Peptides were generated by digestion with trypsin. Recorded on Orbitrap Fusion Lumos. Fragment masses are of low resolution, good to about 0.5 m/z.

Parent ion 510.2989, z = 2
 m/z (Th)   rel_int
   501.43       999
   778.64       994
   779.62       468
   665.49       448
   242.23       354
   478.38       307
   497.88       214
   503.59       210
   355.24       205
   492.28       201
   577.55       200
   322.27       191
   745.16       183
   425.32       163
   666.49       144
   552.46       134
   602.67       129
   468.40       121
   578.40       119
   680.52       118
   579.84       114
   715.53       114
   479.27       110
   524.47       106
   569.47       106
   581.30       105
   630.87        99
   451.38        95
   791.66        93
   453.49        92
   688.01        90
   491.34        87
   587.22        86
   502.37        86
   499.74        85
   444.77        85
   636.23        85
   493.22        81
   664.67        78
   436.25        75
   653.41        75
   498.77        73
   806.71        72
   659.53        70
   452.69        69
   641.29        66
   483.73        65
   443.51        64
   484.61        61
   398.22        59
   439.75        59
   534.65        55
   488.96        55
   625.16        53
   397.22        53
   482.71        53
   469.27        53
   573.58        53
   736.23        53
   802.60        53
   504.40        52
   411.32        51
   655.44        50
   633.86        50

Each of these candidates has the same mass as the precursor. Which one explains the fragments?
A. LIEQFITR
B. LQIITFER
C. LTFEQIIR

Chosen: B (LQIITFER). How many b and y ions match? 5 for A, 9 for B and 2 for C.

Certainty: firm, 98%
Matched peaks: b2 at 242.23, b3 at 355.24, y3 or b4-NH3 at 451.38, b4 at 468.40, parent-H2O^2+ at 501.43, y4 or b5-NH3 at 552.46, b5 at 569.47, y5 at 665.49, y5 M+1 at 666.49, y6 at 778.64, y6 M+1 at 779.62